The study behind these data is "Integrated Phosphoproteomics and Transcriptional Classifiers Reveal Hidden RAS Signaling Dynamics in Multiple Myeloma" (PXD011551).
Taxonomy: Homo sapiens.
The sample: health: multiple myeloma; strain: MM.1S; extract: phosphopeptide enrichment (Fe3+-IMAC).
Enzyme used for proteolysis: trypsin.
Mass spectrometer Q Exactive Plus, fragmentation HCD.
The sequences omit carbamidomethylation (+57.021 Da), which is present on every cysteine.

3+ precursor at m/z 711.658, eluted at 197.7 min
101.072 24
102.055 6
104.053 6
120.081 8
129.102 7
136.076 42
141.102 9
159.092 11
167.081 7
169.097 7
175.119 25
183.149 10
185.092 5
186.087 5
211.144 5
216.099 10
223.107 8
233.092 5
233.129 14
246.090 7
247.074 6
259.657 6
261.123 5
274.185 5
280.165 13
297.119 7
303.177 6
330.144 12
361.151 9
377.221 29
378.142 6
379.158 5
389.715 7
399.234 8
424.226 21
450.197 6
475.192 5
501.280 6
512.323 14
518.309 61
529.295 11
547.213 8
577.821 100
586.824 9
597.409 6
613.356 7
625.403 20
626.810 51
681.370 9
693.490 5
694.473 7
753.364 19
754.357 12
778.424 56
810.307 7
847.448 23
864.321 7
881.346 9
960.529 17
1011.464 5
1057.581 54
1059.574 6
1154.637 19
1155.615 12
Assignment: YSQANMDAPPLS[Phospho]PYPFVR
Conf.: 99%
Molecular formula: C94H138N23O30PS
Theoretical neutral mass: 2131.9438 Da
Cleavages seen: 9 of 17
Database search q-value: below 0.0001
Source protein: Retinoblastoma-like protein 2 (RBL2, Q08999)
Position in protein: 1024-1041
Taxon: Homo sapiens
Observed mass: 2131.952 Da
Stretches of unproven order: Y1-Q3, N5-D7, P9-S12, P15-F16
Annotated peaks: 101.072: imm Q | 104.053: imm M | 120.081: imm F | 136.076: imm Y | 141.102: int(AP-CO) | 169.097: int(AP) | 175.119: y1 | 183.149: int(PL-CO) | 186.087: int(AN) | 211.144: int(PL) | 216.099: int(SQ) | 223.107: a2 | 233.092: b2-H2O | 233.129: int(PY-CO) | 246.090: int(NM) | 247.074: int(MD) | 259.657: y4^2+ | 261.123: int(PY) | 274.185: y2 | 361.151: b3-H2O | 378.142: int(PLS[Phospho]) | 379.158: b3 | 389.715: y6^2+ | 424.226: y7-H3PO4^2+ | 450.197: b4 | 475.192: int(PPLS[Phospho]) | 501.280: y4-NH3 | 518.309: y4 | 529.295: y9-H3PO4^2+ | 547.213: b5-NH3 | 577.821: y10-H3PO4^2+ | 626.810: y10^2+ | 681.370: y5 | 778.424: y6 | 810.307: b7 | 847.448: y7-H3PO4 | 864.321: b8-NH3 | 881.346: b8 | 960.529: y8-H3PO4 | 1057.581: y9-H3PO4 | 1154.637: y10-H3PO4